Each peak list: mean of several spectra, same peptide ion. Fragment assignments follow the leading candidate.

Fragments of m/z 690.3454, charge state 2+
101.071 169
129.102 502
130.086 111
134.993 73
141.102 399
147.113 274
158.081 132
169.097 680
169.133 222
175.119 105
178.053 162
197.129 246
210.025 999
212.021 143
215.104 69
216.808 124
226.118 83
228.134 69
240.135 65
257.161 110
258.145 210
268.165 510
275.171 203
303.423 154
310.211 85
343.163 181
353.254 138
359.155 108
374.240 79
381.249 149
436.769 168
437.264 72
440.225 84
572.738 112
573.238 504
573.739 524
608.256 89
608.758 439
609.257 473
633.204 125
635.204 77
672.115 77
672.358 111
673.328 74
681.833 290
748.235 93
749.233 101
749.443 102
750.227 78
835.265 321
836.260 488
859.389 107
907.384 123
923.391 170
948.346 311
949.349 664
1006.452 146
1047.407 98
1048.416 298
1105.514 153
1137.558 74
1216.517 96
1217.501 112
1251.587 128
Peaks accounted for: Imm-Q at 101.071, y1-H2O at 129.102, y1-NH3 at 130.086, y1 at 147.113, b2-H2O at 226.118, y2-H2O at 257.161, y2-NH3 at 258.145, y2 at 275.171, b3 at 359.155, y3 at 374.240, prec-NH3^2+ at 681.833, b8 at 907.384, b9 at 1006.452, b10 at 1105.514, y11 at 1251.587
Candidate: KDDGNTIM[Dioxidation]VVQK
ID confidence: very strong
Also possible: none found
Explained intensity: 20% | Backbone bonds with an ion: 6 of 11 | Protein match: Outer membrane lipoprotein SlyB (slyB, P0A905) | Species: Escherichia coli | Order not fixed by the main ion series: G4-M8

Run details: The sample comes from Escherichia coli. The data were collected using HCD fragmentation.